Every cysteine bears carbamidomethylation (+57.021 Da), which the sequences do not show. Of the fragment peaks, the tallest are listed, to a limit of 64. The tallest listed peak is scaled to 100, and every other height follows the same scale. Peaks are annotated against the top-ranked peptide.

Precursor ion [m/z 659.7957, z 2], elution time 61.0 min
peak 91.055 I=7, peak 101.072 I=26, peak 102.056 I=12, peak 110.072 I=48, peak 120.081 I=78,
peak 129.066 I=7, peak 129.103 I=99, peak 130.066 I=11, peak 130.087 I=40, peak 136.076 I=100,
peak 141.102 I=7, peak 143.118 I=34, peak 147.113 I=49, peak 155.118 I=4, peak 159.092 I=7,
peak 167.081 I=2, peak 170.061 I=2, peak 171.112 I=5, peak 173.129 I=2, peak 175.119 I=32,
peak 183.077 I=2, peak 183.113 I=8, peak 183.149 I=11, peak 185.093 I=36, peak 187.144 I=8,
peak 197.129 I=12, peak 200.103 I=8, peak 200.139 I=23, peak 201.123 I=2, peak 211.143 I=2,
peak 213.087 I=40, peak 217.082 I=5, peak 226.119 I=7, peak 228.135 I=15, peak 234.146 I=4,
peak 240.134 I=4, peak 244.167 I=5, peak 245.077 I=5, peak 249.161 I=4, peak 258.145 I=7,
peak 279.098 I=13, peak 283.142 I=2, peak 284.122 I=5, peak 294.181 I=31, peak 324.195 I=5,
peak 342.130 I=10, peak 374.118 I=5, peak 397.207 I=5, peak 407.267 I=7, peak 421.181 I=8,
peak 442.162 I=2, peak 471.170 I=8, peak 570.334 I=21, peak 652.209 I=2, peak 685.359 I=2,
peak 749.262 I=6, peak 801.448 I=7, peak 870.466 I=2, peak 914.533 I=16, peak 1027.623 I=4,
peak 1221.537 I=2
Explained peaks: 147.113 -> y1 +K, 294.181 -> y2 +F, 407.267 -> y3 +L, 570.334 -> y4 +Y, 685.359 -> y5 +D, 1221.537 -> y9, 213.087 -> b2 +PD, 342.130 -> b3 +E, 471.170 -> b4 +E, 749.262 -> b6 +YD, 129.103 -> y1-18, 130.087 -> y1-17, 185.093 -> a2, 217.082 -> internal DE-28, 245.077 -> internal DE, 279.098 -> internal YD, 374.118 -> internal DEE, 442.162 -> internal YDY, 102.056 -> E immonium, 120.081 -> F immonium, 136.076 -> Y immonium
Best match: PDEEYDYLFK
Chance of being right: 90%
Monoisotopic mass: 1317.5765 Da | Observed mass: 1317.577 Da

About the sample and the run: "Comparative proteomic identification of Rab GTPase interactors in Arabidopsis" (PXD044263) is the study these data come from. Sample: Arabidopsis thaliana. Conditions of this sample: strain: Col-0; material: roots; treatment: naphthyl acetic acid; dose: 5 µM; time: 3 days after treatment (17 days growth); medium: 0.3x Murashige and Skoog, 1% sucrose, liquid; extract: anti-GFP co-immunoprecipitation of crosslinked microsomes. The enzyme used for digestion was trypsin. Mass spectrometer used: Q Exactive.